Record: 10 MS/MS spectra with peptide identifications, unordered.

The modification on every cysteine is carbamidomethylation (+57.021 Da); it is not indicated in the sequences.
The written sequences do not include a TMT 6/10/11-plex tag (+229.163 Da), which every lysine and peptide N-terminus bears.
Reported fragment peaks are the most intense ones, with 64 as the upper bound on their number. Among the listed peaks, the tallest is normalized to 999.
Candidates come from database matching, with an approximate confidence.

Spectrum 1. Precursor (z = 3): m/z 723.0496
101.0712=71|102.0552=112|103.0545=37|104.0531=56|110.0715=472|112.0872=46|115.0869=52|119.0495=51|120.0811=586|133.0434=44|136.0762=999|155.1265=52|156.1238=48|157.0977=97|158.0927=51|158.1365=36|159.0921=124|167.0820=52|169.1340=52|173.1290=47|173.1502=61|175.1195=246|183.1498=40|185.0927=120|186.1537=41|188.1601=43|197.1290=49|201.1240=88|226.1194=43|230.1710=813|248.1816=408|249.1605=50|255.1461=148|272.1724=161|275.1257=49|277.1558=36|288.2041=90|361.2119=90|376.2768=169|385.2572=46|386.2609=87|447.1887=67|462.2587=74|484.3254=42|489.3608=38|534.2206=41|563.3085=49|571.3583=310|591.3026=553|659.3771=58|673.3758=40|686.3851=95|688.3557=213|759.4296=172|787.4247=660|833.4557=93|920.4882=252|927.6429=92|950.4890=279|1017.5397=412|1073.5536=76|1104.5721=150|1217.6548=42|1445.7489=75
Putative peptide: MTEPVYLSPSFDSVLPR
ID confidence: 99%
Modified residues: only the fixed ones
Share of listed intensity explained: 76%
Bond coverage: 16 of 16
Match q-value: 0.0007
Fragment ions:
y1	175.1195
y2	272.1724
y3	385.2572
y4	484.3254
y5	571.3583
y6	686.3851
y7	833.4557
y8	920.4882
y9	1017.5397
y10	1104.5721
y11	1217.6548
b1	361.2119
b2	462.2587
b3	591.3026
b4	688.3557
b5	787.4247
b6	950.4890
y1-NH3	158.0927
y2-NH3	255.1461
a3	563.3085
a5	759.4296
internal SP-CO	157.0977
internal SP-H2O	167.0820
internal PV-CO	169.1340
internal LS-CO	173.1290
internal SP	185.0927
internal PV	197.1290
internal LS	201.1240
internal YL-CO	249.1605
internal YL	277.1558
internal PSFD	447.1887
internal PSFDS	534.2206
immonium E	102.0552
immonium M	104.0531
immonium R-NH3	112.0872
immonium F	120.0811
immonium Y	136.0762
tag ion	230.1710

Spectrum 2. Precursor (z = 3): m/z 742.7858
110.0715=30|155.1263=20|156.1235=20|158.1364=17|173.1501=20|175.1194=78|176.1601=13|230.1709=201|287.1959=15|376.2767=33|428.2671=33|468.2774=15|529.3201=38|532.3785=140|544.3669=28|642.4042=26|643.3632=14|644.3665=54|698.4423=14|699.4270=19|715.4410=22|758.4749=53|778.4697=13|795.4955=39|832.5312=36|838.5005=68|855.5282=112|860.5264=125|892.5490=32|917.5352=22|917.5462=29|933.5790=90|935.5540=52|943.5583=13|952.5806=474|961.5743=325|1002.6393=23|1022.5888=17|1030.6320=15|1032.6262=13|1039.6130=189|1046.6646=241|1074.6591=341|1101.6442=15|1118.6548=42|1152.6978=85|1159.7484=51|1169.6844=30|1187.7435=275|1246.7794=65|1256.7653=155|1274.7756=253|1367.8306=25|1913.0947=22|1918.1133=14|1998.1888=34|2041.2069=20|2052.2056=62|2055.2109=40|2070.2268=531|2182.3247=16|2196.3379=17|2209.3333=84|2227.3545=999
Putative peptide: GKSETILSPPPEKR
ID confidence: 99%
Modified residues: only the fixed ones
Share of listed intensity explained: 59%
Bond coverage: 10 of 13
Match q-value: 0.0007
Fragment ions:
y1	175.1194
y2	532.3785
y4	758.4749
y5	855.5282
y5++	428.2671
y6	952.5806
y7	1039.6130
y8	1152.6978
b1	287.1959
b4	860.5264
b5	961.5743
b6	1074.6591
b7	1187.7435
b8	1274.7756
y5-NH3	838.5005
y6-NH3	935.5540
y6-NH3++	468.2774
y7-NH3	1022.5888
b5-H2O	943.5583
b6-NH3++	529.3201
b8-H2O	1256.7653
a4	832.5312
a5	933.5790
a6	1046.6646
a7	1159.7484
a8	1246.7794
internal PPPEK	778.4697
tag ion	230.1709

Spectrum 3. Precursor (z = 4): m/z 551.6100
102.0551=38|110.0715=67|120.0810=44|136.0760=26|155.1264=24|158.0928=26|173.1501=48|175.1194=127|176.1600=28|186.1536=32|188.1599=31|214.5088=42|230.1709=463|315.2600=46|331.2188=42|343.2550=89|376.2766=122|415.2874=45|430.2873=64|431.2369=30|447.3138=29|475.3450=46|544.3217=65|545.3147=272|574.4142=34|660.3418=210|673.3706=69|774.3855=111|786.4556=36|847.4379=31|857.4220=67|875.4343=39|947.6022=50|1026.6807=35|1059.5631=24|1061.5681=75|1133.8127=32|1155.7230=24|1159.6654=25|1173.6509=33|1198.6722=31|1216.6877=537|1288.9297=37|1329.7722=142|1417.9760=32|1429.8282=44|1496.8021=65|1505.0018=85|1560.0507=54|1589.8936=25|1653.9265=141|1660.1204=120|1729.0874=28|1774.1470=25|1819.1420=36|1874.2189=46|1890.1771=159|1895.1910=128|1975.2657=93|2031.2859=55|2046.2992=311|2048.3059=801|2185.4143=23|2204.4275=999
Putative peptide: TVDVAAEKKVVK
ID confidence: 90%
Modified residues: only the fixed ones
Share of listed intensity explained: 19%
Bond coverage: 9 of 11
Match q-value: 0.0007
Fragment ions:
y1	376.2766
y2	475.3450
y3	574.4142
y5	1288.9297
y6	1417.9760
y8	1560.0507
y10	1774.1470
b1	331.2188
b2	430.2873
b3	545.3147
b6	786.4556
b10	1729.0874
immonium E	102.0551
tag ion	230.1709

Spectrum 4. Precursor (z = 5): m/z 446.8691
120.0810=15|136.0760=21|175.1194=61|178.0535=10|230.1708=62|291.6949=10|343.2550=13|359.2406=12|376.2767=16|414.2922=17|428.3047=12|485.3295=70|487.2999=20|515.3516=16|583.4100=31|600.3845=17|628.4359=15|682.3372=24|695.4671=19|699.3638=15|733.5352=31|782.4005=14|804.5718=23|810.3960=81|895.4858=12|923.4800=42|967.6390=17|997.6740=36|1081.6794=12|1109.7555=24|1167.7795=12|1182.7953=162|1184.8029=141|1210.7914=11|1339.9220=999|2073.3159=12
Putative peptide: AEHDQLLLNYAKK
ID confidence: 90%
Modified residues: only the fixed ones
Share of listed intensity explained: 17%
Bond coverage: 8 of 12
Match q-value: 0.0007
Fragment ions:
y1	376.2767
y2	733.5352
y3	804.5718
y4	967.6390
y5	1081.6794
b4	682.3372
b5	810.3960
b6	923.4800
a5	782.4005
a6	895.4858
immonium Y	136.0760
tag ion	230.1708

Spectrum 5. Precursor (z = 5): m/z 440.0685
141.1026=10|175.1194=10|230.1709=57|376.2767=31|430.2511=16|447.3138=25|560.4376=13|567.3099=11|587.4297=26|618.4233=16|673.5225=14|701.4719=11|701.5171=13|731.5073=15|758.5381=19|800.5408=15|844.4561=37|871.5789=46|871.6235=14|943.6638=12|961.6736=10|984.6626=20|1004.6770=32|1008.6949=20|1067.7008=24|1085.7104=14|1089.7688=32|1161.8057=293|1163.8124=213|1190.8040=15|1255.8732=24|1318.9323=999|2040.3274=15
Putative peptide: NKVAITVPAPQLGHHR
ID confidence: 90%
Modified residues: only the fixed ones
Share of listed intensity explained: 11%
Bond coverage: 7 of 15
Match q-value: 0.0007
Fragment ions:
y1	175.1194
y7	844.4561
b2	701.4719
b3	800.5408
b4	871.5789
b5	984.6626
b6	1085.7104
b6-H2O	1067.7008
tag ion	230.1709

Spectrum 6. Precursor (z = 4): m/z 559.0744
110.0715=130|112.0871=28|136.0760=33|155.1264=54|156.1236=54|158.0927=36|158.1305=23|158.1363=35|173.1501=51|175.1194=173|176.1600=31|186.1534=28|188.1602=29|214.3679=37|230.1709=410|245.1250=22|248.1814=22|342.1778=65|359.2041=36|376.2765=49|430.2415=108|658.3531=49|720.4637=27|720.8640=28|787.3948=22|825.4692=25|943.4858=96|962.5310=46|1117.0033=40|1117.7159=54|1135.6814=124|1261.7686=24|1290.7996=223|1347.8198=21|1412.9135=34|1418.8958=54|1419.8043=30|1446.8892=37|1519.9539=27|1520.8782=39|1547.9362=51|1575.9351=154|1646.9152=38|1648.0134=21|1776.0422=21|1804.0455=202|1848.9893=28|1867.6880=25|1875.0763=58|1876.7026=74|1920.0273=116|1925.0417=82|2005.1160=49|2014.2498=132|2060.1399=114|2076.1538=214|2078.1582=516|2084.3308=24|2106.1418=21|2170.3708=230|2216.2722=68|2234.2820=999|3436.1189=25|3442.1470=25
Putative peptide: SSKGKDGVEVEAPSR
ID confidence: 99%
Modified residues: only the fixed ones
Share of listed intensity explained: 32%
Bond coverage: 7 of 14
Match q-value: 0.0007
Fragment ions:
y1	175.1194
y3	359.2041
y4	430.2415
y6	658.3531
y7	787.3948
y9	943.4858
b6	1290.7996
b7	1347.8198
b8	1446.8892
b9	1575.9351
b11	1804.0455
b12	1875.0763
y1-NH3	158.0927
y2-NH3	245.1250
y3-NH3	342.1778
a8	1418.8958
a9	1547.9362
a11	1776.0422
immonium R-NH3	112.0871
tag ion	230.1709

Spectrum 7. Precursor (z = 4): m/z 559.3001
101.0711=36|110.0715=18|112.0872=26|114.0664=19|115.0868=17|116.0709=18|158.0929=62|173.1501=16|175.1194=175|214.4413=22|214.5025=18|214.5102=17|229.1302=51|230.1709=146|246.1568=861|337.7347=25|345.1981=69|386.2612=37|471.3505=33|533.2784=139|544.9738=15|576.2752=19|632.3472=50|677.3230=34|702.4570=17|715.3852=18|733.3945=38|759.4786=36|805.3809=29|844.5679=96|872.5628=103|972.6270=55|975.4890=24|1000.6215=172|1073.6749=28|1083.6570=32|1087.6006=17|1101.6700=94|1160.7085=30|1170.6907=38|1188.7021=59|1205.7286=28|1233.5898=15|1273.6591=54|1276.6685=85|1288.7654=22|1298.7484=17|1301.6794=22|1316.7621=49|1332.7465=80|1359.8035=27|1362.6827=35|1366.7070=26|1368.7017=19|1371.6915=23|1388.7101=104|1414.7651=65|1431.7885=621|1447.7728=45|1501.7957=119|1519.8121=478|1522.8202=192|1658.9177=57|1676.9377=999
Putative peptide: TSDVTISSNKSTNHER
ID confidence: 90%
Modified residues: only the fixed ones
Share of listed intensity explained: 16%
Bond coverage: 6 of 15
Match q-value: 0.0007
Fragment ions:
y1	175.1194
y9	1301.6794
y10	1388.7101
y11	1501.7957
b3	533.2784
b4	632.3472
b5	733.3945
y1-NH3	158.0929
y10-NH3	1371.6915
b5-H2O	715.3852
immonium H	110.0715
immonium R-NH3	112.0872
tag ion	230.1709

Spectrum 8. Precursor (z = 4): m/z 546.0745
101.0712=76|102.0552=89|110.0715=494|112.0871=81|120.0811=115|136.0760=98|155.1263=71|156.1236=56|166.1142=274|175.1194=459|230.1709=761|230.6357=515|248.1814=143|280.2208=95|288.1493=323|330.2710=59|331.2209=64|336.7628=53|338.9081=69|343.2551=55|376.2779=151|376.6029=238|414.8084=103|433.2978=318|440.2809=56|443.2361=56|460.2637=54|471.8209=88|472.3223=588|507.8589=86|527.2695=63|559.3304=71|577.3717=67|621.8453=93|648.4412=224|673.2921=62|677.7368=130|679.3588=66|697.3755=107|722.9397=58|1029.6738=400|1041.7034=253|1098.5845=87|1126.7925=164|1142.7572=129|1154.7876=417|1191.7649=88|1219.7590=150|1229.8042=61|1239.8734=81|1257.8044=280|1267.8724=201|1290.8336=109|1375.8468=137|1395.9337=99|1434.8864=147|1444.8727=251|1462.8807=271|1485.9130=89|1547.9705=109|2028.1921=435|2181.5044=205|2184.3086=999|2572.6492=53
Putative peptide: VETIKLNVEAVNTHR
ID confidence: 90%
Modified residues: only the fixed ones
Share of listed intensity explained: 23%
Bond coverage: 6 of 14
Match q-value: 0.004
Fragment ions:
y1	175.1194
y4	527.2695
y6	697.3755
b3	559.3304
b5	1029.6738
b6	1142.7572
y6-H2O	679.3588
immonium E	102.0552
immonium H	110.0715
immonium R-NH3	112.0871
tag ion	230.1709

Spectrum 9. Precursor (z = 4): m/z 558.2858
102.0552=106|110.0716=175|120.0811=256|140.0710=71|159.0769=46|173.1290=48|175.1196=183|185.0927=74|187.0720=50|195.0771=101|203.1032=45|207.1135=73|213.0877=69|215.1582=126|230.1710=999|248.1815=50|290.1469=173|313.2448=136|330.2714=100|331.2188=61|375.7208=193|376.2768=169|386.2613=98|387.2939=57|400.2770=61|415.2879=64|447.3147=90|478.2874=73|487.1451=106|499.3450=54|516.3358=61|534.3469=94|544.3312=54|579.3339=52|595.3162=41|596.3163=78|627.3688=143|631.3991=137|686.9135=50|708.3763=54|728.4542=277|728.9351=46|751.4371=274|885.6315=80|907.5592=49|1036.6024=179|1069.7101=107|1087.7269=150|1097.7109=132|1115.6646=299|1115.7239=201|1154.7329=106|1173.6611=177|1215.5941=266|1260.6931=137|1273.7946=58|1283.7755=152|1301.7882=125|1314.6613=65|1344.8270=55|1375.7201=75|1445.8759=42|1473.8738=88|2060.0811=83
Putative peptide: TFTEM[+15.9949]DSHEEKVFR
ID confidence: 99%
Modified residues: oxidation on M5
Share of listed intensity explained: 33%
Bond coverage: 10 of 13
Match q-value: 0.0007
Fragment ions:
y1	175.1196
y5	907.5592
y6	1036.6024
y7	1173.6611
y8	1260.6931
y9	1375.7201
b1	331.2188
b2	478.2874
b3	579.3339
b4	708.3763
immonium E	102.0552
immonium H	110.0716
immonium F	120.0811
tag ion	230.1710

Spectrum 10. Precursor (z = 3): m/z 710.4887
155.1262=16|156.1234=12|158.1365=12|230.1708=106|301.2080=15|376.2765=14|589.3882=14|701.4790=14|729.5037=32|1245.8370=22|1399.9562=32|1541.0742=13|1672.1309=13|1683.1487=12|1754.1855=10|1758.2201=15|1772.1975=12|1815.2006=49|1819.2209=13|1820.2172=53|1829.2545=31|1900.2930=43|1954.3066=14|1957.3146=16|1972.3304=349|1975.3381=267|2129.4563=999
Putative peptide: AAKPKKAAAK
ID confidence: 90%
Modified residues: only the fixed ones
Share of listed intensity explained: 57%
Bond coverage: 6 of 9
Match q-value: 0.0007
Fragment ions:
y1	376.2765
y4	589.3882
y8	1758.2201
y9	1829.2545
b1	301.2080
b3	729.5037
b6	1541.0742
b8	1683.1487
b9	1754.1855
p	2129.4563
tag ion	230.1708

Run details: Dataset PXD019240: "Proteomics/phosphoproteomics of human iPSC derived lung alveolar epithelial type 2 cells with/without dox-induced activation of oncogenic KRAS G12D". The sample was taken from Homo sapiens. Proteins were subjected to digestion with trypsin. Mass spectrometer used: Q Exactive HF-X. Note that fragments of known charge are reported as if singly charged.